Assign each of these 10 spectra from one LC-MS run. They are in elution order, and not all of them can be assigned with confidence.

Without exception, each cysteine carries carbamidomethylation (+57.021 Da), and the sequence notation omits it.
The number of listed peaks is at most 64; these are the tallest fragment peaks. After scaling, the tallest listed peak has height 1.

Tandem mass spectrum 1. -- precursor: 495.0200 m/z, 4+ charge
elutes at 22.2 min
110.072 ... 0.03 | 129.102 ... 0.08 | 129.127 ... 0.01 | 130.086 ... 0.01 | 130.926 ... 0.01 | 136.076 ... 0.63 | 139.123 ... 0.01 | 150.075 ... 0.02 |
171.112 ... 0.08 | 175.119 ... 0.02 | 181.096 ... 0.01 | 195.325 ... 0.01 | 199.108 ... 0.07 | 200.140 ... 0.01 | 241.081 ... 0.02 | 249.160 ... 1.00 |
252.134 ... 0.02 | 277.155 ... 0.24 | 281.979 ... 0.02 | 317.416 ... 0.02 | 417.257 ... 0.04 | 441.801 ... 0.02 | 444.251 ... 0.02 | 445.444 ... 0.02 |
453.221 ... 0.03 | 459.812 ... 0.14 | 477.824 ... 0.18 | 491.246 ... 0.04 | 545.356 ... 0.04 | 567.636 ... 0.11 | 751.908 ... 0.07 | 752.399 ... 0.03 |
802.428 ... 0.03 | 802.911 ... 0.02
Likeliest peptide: IYPTATGEKEENVKKNR
Match probability: 0.90
Modifications: none; From protein: Tyrosine-protein phosphatase non-receptor type 12 (PTPN12, Q05209); Protein positions: 47-63
Explained peaks: {"imm. Y": 136.076, "PT-CO internal": 171.112, "y(1)": 175.119, "PT-H2O internal": 181.096, "PT internal": 199.108, "a(2)": 249.160, "b(2)": 277.155, "y(3)": 417.257, "y(7)^2": 444.251, "y(4)": 545.356, "y(15)^3": 567.636, "y(13)^2": 751.908, "y(14)^2": 802.428}

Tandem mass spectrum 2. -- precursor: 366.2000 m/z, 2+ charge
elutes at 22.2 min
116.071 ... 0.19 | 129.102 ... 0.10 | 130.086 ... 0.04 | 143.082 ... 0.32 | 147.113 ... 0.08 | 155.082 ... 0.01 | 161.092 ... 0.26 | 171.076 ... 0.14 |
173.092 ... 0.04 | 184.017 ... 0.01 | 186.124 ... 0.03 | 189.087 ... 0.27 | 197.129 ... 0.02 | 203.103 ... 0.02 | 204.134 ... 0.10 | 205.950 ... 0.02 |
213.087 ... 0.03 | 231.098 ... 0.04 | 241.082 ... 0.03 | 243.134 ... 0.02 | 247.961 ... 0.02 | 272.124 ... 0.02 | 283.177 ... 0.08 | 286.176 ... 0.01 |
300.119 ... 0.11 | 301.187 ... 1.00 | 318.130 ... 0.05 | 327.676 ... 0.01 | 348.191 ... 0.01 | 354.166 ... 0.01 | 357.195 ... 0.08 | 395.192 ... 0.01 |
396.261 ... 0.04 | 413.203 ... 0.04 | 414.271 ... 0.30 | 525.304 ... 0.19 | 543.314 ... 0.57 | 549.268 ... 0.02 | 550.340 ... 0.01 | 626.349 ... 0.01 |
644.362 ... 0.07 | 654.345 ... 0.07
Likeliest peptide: STELPGK
Match probability: 0.99
Modifications: none; From protein: Tyrosine-protein phosphatase non-receptor type 12 (PTPN12, Q05209); Protein positions: 412-418
Explained peaks: {"y(1)-H2O": 129.102, "y(1)-NH3": 130.086, "y(1)": 147.113, "PG internal": 155.082, "a(2)": 161.092, "b(2)-H2O": 171.076, "y(2)-H2O": 186.124, "b(2)": 189.087, "TE-CO internal": 203.103, "y(2)": 204.134, "TE-H2O internal": 213.087, "TE internal": 231.098, "EL internal": 243.134, "y(3)-H2O": 283.177, "b(3)-H2O": 300.119, "y(3)": 301.187, "b(3)": 318.130, "parent-H2O^2": 357.195, "y(4)-H2O": 396.261, "b(4)-H2O": 413.203, "y(4)": 414.271, "y(5)-H2O": 525.304, "y(5)": 543.314, "y(6)-H2O": 626.349, "y(6)": 644.362}

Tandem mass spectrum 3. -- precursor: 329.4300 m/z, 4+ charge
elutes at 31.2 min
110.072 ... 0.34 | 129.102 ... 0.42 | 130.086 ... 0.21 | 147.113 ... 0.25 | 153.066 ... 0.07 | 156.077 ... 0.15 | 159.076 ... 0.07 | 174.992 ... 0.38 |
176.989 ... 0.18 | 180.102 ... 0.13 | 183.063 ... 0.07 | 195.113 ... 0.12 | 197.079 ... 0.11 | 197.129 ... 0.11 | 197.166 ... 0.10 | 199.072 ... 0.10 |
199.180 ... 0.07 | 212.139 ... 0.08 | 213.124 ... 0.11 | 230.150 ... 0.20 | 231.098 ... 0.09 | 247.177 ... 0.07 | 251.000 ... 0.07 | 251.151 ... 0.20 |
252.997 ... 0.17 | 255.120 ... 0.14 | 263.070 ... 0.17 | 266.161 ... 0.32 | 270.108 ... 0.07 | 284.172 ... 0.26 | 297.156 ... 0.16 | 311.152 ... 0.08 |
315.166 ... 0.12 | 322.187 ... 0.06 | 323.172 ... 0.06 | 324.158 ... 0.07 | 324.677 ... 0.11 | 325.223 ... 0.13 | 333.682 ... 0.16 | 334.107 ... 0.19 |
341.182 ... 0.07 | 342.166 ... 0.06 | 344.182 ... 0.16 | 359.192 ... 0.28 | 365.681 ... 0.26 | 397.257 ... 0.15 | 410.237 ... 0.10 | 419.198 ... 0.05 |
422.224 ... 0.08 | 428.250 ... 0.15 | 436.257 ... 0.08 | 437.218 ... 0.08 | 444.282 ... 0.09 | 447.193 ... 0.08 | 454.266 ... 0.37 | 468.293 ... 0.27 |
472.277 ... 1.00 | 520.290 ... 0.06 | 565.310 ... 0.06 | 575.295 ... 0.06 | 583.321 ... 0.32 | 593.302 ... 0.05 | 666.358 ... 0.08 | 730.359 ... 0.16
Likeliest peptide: KTELIM(ox)DAIHK
Match probability: 0.90
Modifications: oxidation on M6; From protein: Proline-serine-threonine phosphatase-interacting protein 2 (PSTPIP2, Q9H939); Protein positions: 118-128
Explained peaks: {"imm. H": 110.072, "y(1)-H2O": 129.102, "y(1)-NH3": 130.086, "y(1)": 147.113, "b(3)^2": 180.102, "y(5)^3": 195.113, "b(2)-H2O": 212.139, "b(2)-NH3": 213.124, "b(2)": 230.150, "TE internal": 231.098, "IH internal": 251.151, "M(ox)D internal": 263.070, "y(2)-H2O": 266.161, "y(2)": 284.172, "AIH internal": 322.187, "y(6)-CH4SO^2": 333.682, "M(ox)DA internal": 334.107, "b(3)-H2O": 341.182, "b(3)-NH3": 342.166, "TEL internal": 344.182, "b(3)": 359.192, "y(6)^2": 365.681, "y(3)": 397.257, "y(7)^2": 422.224, "DAIH internal": 437.218, "a(4)": 444.282, "IM(ox)DA internal": 447.193, "b(4)-H2O": 454.266, "y(4)": 468.293, "b(4)": 472.277, "y(5)-H2O": 565.310, "y(5)": 583.321, "y(6)-CH4SO": 666.358, "y(6)": 730.359}

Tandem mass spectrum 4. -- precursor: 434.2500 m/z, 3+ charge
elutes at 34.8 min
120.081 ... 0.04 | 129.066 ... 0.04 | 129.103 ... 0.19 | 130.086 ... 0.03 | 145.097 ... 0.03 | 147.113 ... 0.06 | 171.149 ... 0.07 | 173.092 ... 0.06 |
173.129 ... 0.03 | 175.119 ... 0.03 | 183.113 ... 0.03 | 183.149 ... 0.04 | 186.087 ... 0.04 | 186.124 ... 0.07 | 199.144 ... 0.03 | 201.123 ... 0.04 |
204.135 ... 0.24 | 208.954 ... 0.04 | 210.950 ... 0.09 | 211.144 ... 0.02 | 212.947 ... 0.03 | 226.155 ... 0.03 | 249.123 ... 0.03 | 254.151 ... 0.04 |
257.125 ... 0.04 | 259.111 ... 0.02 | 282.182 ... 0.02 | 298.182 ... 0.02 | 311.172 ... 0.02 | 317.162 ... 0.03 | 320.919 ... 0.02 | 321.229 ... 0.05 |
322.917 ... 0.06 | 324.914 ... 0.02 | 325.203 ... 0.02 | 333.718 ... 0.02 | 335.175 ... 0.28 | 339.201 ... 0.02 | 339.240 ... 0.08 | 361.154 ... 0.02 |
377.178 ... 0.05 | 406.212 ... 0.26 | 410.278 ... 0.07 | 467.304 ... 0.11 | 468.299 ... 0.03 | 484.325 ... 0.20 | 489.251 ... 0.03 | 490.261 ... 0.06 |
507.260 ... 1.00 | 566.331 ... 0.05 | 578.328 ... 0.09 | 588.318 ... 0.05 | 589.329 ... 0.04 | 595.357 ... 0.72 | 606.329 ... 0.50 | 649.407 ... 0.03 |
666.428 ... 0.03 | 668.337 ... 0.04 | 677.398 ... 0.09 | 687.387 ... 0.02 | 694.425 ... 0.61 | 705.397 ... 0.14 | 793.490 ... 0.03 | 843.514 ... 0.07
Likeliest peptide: KPIAGQVVTAMGK picked at isotope +1
Match probability: 0.90
Modifications: none; From protein: Paxillin (PXN, P49023); Protein positions: 363-375
Explained peaks: {"AG internal": 129.066, "y(1)-H2O": 129.103, "y(1)-NH3": 130.086, "TA-CO internal": 145.097, "y(1)": 147.113, "VV-CO internal": 171.149, "TA internal": 173.092, "VT-CO internal": 173.129, "VT-H2O internal": 183.113, "PI-CO internal": 183.149, "GQ internal": 186.087, "y(2)-H2O": 186.124, "VV internal": 199.144, "VT internal": 201.123, "y(2)": 204.135, "PI internal": 211.144, "b(2)": 226.155, "AGQ internal": 257.125, "PIA internal": 282.182, "b(6)^2": 298.182, "y(3)-H2O": 317.162, "b(3)-H2O": 321.229, "y(3)": 335.175, "b(7)-NH3^2": 339.201, "b(3)": 339.240, "TAMG internal": 361.154, "y(4)": 406.212, "b(4)": 410.278, "y(5)-H2O": 489.251, "y(5)": 507.260, "PIAGQV internal": 566.331, "b(6)-NH3": 578.328, "y(6)-H2O": 588.318, "b(6)": 595.357, "y(6)": 606.329, "a(7)": 666.428, "b(7)-NH3": 677.398, "y(7)-H2O": 687.387, "b(7)": 694.425, "y(7)": 705.397, "b(8)": 793.490}

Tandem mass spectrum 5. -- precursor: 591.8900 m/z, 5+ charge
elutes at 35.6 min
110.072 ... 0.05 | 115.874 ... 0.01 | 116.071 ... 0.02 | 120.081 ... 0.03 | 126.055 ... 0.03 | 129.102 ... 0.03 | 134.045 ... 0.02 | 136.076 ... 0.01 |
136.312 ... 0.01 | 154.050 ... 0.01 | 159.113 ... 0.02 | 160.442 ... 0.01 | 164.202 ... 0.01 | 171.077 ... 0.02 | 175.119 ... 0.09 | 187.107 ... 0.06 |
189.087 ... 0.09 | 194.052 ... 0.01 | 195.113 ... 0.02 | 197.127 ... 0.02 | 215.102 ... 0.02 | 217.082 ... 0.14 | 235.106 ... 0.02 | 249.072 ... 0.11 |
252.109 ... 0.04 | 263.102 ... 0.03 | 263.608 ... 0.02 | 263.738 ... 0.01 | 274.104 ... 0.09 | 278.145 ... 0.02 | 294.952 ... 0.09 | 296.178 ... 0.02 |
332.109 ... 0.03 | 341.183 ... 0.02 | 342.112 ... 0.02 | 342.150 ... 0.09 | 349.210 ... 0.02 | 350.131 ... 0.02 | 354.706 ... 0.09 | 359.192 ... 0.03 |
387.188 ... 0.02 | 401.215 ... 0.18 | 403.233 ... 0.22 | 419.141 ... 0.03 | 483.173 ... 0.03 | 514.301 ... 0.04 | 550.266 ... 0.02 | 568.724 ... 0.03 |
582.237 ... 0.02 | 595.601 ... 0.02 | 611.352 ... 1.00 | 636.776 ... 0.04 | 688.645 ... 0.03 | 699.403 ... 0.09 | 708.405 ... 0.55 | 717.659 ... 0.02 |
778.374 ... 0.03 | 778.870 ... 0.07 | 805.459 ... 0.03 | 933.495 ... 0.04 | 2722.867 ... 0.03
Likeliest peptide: HNIAGTTHSGAEKDVDVSEDSPPPLPER
Match probability: 0.90
Modifications: none; From protein: Tyrosine-protein phosphatase non-receptor type 12 (PTPN12, Q05209); Protein positions: 653-680
Explained peaks: {"imm. H": 110.072, "VS-CO internal": 159.113, "y(1)": 175.119, "VS internal": 187.107, "SE-CO internal": 189.087, "PP internal": 195.113, "DV internal": 215.102, "SE internal": 217.082, "b(2)": 252.109, "SED internal": 332.109, "y(6)^2": 354.706, "y(3)": 401.215, "y(7)^2": 403.233, "SEDS internal": 419.141, "y(4)": 514.301, "y(5)": 611.352, "b(20)^3": 688.645, "y(6)": 708.405, "b(21)^3": 717.659, "y(7)": 805.459}

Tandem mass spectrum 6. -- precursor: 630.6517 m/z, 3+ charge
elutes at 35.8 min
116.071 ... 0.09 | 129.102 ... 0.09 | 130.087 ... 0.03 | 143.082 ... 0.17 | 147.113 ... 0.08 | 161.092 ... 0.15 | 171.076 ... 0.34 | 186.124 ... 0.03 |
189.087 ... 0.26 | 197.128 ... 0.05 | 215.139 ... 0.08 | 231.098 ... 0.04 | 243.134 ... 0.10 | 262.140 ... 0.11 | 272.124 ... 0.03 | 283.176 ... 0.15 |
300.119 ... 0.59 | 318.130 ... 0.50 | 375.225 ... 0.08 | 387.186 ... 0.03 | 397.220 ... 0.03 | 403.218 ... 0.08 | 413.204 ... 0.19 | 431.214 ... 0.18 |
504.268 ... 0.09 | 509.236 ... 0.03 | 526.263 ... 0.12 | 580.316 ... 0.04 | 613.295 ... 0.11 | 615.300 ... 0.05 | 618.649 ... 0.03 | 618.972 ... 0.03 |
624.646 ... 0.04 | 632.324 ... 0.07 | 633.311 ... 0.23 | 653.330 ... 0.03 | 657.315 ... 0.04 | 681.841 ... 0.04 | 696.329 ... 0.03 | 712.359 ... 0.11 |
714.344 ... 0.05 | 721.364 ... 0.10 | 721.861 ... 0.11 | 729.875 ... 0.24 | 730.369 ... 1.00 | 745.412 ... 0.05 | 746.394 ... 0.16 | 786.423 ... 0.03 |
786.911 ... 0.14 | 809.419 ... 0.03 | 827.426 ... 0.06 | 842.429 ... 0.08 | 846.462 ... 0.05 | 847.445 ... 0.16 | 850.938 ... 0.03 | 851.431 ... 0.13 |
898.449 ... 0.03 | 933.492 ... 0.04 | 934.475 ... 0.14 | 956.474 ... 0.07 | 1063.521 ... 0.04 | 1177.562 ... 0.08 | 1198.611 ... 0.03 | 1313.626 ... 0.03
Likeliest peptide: STELPGKNESTIEQ(deam)IDK
Match probability: 0.99
Modifications: deamidation on Q14; From protein: Tyrosine-protein phosphatase non-receptor type 12 (PTPN12, Q05209); Protein positions: 412-428
Explained peaks: {"y(1)-H2O": 129.102, "y(1)-NH3": 130.087, "y(1)": 147.113, "a(2)": 161.092, "b(2)-H2O": 171.076, "GK internal": 186.124, "b(2)": 189.087, "TI-H2O internal": 197.128, "TI internal": 215.139, "TE internal": 231.098, "EL internal": 243.134, "y(2)": 262.140, "PGK internal": 283.176, "b(3)-H2O": 300.119, "b(3)": 318.130, "y(3)": 375.225, "PGKN internal": 397.220, "a(4)": 403.218, "b(4)-H2O": 413.204, "b(4)": 431.214, "y(4)": 504.268, "PGKNE internal": 526.263, "PGKNES internal": 613.295, "y(5)-H2O": 615.300, "parent-H2O^3": 624.646, "y(5)": 633.311, "y(11)^2": 653.330, "y(12)^2": 681.841, "y(13)-H2O^2": 721.364, "y(13)-NH3^2": 721.861, "y(13)^2": 730.369, "y(6)": 746.394, "y(14)^2": 786.911, "b(8)-H2O": 809.419, "b(8)": 827.426, "y(15)-H2O^2": 842.429, "y(7)": 847.445, "y(15)^2": 851.431, "y(8)": 934.475, "b(9)": 956.474, "y(9)": 1063.521, "y(10)": 1177.562}

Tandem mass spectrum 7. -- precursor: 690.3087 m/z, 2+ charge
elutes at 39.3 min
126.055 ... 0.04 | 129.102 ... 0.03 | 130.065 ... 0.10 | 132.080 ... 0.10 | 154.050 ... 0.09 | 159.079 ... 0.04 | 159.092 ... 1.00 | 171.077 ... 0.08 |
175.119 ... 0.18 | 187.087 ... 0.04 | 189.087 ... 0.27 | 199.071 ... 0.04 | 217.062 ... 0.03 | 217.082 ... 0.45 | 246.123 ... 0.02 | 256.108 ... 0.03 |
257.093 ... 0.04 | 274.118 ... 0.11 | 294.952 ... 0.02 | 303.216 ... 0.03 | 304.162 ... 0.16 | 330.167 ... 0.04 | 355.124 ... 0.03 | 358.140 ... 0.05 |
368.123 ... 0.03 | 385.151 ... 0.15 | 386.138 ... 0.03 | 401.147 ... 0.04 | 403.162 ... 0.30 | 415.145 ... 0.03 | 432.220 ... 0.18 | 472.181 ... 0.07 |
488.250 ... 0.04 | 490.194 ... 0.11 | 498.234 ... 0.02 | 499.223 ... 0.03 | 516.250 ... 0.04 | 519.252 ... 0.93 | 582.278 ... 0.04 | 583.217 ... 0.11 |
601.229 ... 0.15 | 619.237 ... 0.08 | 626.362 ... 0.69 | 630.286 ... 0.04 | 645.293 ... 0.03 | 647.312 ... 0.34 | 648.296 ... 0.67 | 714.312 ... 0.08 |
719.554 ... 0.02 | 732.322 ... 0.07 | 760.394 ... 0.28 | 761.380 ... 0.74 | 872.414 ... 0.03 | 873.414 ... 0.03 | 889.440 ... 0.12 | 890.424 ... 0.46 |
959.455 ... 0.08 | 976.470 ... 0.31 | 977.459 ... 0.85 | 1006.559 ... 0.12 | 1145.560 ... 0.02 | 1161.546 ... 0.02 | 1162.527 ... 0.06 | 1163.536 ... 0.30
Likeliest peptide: SEWSELQ(deam)SQER
Match probability: 0.99
Modifications: deamidation on Q7; From protein: Tyrosine-protein phosphatase non-receptor type 12 (PTPN12, Q05209); Protein positions: 697-707
Explained peaks: {"imm. W": 159.092, "y(1)": 175.119, "a(2)": 189.087, "b(2)-H2O": 199.071, "b(2)": 217.082, "WS-CO internal": 246.123, "WS-H2O internal": 256.108, "WS internal": 274.118, "y(2)": 304.162, "SEL internal": 330.167, "b(3)-H2O": 385.151, "b(3)": 403.162, "y(3)": 432.220, "b(4)-H2O": 472.181, "b(4)": 490.194, "WSEL internal": 516.250, "y(4)": 519.252, "b(5)-H2O": 601.229, "b(5)": 619.237, "y(5)-H2O": 630.286, "y(5)": 648.296, "b(6)-H2O": 714.312, "b(6)": 732.322, "y(6)": 761.380, "y(7)-H2O": 872.414, "y(7)-H2O iso1": 873.414, "y(7)": 890.424, "y(8)": 977.459, "y(9)": 1163.536}

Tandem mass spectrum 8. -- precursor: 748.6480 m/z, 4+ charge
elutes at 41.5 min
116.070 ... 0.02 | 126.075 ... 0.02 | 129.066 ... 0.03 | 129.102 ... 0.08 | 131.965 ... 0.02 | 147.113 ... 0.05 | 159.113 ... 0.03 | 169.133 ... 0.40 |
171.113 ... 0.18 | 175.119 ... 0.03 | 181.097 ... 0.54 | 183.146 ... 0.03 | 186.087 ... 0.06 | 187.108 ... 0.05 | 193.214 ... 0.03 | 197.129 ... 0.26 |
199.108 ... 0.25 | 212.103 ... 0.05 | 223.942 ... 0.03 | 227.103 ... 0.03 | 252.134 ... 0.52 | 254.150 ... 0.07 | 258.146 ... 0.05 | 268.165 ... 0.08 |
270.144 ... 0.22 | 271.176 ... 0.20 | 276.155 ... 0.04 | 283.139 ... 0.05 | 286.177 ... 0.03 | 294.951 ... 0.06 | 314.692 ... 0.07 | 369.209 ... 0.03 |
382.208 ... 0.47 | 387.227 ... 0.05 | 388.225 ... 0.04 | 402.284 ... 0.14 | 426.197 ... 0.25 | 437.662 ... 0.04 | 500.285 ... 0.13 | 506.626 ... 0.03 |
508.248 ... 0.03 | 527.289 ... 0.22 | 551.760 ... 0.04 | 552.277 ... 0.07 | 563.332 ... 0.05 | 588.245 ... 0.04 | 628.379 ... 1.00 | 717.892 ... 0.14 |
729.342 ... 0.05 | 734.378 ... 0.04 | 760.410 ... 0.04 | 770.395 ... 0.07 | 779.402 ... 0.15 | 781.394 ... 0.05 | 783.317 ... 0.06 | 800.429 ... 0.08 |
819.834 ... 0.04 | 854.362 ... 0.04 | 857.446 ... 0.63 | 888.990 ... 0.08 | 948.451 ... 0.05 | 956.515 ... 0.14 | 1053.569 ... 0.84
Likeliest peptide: PTAPNAQTPSHLGATLPVGQPVGGDPEVRK
Match probability: 0.90
Modifications: none; From protein: SHC-transforming protein 1 (SHC1, P29353); Protein positions: 379-408
Explained peaks: {"GA internal": 129.066, "y(1)-H2O": 129.102, "y(1)": 147.113, "PV-CO internal": 169.133, "a(2)": 171.113, "b(2)-H2O": 181.097, "NA internal": 186.087, "PV internal": 197.129, "b(2)": 199.108, "PN internal": 212.103, "PE internal": 227.103, "b(3)-H2O": 252.134, "PVG internal": 254.150, "ATL-H2O internal": 268.165, "b(3)": 270.144, "APN internal": 283.139, "ATL internal": 286.177, "y(5)^2": 314.692, "PVGQ internal": 382.208, "y(3)": 402.284, "PVGGD internal": 426.197, "y(10)^2": 527.289, "b(11)^2": 551.760, "b(6)": 552.277, "y(5)": 628.379, "y(14)^2": 717.892, "b(16)-H2O^2": 770.395, "b(16)^2": 779.402, "b(8)": 781.394, "y(7)": 800.429, "y(8)": 857.446, "y(18)^2": 888.990, "b(10)-NH3": 948.451, "y(9)": 956.515, "y(10)": 1053.569}

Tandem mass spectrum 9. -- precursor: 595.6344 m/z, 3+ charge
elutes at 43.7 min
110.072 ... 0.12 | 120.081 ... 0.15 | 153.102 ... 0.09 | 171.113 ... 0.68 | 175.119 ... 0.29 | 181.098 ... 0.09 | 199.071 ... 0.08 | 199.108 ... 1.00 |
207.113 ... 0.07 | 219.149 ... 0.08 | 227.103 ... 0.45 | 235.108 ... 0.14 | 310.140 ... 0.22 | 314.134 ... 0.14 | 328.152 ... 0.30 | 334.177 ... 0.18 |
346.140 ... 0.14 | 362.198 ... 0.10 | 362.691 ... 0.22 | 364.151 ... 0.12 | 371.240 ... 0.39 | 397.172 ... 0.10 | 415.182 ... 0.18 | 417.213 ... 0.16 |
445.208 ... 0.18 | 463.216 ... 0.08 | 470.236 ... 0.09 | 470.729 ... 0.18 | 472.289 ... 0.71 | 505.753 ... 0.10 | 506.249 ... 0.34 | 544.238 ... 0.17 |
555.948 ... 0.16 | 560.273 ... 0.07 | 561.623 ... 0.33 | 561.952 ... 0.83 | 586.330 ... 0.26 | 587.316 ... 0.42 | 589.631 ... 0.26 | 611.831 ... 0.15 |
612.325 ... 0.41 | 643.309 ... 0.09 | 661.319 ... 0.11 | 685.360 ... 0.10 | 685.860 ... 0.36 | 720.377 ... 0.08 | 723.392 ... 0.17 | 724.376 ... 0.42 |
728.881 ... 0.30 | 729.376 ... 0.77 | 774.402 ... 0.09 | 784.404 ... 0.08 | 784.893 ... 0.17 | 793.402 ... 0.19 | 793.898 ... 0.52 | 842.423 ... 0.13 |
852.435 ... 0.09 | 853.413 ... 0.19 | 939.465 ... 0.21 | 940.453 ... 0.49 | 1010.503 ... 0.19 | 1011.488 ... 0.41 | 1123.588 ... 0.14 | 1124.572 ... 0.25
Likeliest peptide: TPESFVLASEHN(deam)TPVR
Match probability: 0.99
Modifications: deamidation on N12; From protein: Tyrosine-protein phosphatase non-receptor type 12 (PTPN12, Q05209); Protein positions: 681-696
Explained peaks: {"imm. H": 110.072, "imm. F": 120.081, "a(2)": 171.113, "y(1)": 175.119, "b(2)-H2O": 181.098, "b(2)": 199.108, "SF-CO internal": 207.113, "PE internal": 227.103, "SF internal": 235.108, "b(3)-H2O": 310.140, "PES internal": 314.134, "b(3)": 328.152, "SFV internal": 334.177, "ESF-H2O internal": 346.140, "y(6)^2": 362.691, "ESF internal": 364.151, "y(3)": 371.240, "b(4)-H2O": 397.172, "b(4)": 415.182, "y(8)^2": 470.729, "y(4)": 472.289, "y(9)^2": 506.249, "b(5)-H2O": 544.238, "PESFV internal": 560.273, "y(15)^3": 561.952, "y(5)": 587.316, "parent-H2O^3": 589.631, "y(11)^2": 612.325, "b(6)-H2O": 643.309, "b(6)": 661.319, "y(12)^2": 685.860, "y(13)-H2O^2": 720.377, "y(6)": 724.376, "y(13)^2": 729.376, "b(7)": 774.402, "y(14)-H2O^2": 784.893, "y(14)^2": 793.898, "y(15)^2": 842.423, "y(7)": 853.413, "y(8)": 940.453, "y(9)": 1011.488, "y(10)": 1124.572}

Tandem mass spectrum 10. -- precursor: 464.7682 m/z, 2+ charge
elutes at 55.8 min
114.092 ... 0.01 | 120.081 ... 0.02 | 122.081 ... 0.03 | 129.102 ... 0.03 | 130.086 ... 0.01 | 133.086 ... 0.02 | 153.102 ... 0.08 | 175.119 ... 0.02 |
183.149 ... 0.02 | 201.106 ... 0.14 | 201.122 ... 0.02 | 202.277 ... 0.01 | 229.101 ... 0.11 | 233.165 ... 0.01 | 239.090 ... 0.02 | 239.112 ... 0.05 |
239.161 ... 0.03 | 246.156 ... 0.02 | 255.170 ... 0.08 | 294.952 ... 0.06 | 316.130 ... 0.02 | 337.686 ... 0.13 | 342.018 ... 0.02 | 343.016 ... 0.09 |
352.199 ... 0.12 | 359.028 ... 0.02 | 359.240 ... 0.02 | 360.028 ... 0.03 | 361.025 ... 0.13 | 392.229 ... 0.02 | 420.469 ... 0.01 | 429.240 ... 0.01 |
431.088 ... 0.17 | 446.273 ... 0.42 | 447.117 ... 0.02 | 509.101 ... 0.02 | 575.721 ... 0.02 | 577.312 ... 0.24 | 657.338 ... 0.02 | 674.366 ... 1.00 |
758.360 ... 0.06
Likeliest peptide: (ac)-VLPMSIAR
Match probability: 0.70
Runners-up: (ac)-VIPMSLAR - 0.25
Explained peaks, taking the likeliest candidate: {"a(1)": 114.092, "y(1)": 175.119, "PM-CO internal": 201.106, "SI internal": 201.122, "PM internal": 229.101, "y(2)": 246.156, "b(2)": 255.170, "PMS internal": 316.130, "y(6)^2": 337.686, "y(3)": 359.240, "y(4)": 446.273, "y(5)": 577.312, "y(6)-NH3": 657.338, "y(6)": 674.366}

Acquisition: The specimen is from Homo sapiens. Enzyme used for proteolysis: trypsin. Method used for fragmentation: HCD.